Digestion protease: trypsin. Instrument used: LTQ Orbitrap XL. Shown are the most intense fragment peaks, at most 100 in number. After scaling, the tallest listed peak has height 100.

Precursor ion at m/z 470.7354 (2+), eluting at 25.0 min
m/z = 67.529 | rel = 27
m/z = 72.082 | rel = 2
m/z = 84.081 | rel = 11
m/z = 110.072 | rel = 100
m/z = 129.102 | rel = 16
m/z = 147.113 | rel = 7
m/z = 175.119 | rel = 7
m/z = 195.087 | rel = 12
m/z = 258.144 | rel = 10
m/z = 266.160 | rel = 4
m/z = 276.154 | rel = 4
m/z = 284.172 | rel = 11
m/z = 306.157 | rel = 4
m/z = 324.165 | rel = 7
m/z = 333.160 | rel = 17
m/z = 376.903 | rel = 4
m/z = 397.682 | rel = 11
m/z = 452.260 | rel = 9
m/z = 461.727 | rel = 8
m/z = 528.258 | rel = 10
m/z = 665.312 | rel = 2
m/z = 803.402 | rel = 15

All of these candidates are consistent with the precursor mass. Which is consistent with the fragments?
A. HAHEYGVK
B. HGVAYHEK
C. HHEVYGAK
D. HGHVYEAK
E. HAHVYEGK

Answer: B

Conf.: very high, 99%
Annotated peaks:
ion	m/z
imm H	110.072
b6(2+)	333.160
y1-H2O	129.102
y7	803.402
b2	195.087
imm K-NH3	84.081
b7(2+)	397.682
b5	528.258
y2-H2O	258.144
precursor-H2O(2+)	461.727
y1	147.113
y5(2+)	324.165
y2	276.154
a3	266.160
imm V	72.082
b6	665.312